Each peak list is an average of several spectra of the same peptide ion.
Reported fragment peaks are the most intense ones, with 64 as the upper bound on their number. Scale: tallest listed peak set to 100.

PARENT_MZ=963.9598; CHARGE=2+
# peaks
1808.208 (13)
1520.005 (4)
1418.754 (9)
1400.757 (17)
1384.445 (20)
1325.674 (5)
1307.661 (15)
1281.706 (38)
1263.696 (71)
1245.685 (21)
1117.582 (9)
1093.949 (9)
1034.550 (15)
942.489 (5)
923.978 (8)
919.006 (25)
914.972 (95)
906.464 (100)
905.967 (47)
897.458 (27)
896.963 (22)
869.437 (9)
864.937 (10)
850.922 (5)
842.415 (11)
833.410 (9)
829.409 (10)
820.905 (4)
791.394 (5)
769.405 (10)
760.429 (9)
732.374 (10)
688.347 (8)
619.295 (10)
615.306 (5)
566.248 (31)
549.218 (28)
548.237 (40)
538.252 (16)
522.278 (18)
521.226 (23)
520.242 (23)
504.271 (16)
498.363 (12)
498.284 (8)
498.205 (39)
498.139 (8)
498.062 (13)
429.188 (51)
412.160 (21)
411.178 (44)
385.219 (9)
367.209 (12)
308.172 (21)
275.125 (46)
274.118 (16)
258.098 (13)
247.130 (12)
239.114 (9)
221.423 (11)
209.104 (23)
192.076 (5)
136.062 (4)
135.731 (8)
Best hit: QYHHPLAIH(ph)LDHHTK, high
Mods: phosphorylation on H9 | Chemical formula: C84H124N27O24P | From protein: D-tagatose-1,6-bisphosphate aldolase subunit GatY (gatY, P0C8J6)
Annotated peaks: b2-H2O = 274.12 | y3-H2O = 367.21 | y3 = 385.22 | b3-H2O = 411.18 | b3-NH3 = 412.16 | b3 = 429.19 | y4-H2O = 504.27 | y4 = 522.28 | a4 = 538.25 | b4-H2O = 548.24 | b4-NH3 = 549.22 | b4 = 566.25 | y5-H2O = 619.30 | y6-H2O = 732.37 | b7-H2O = 829.41 | prec-H3PO4 2+ = 914.97 | b8-H2O = 942.49

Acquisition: The origin of the sample is Escherichia coli. Ions fragmented via HCD.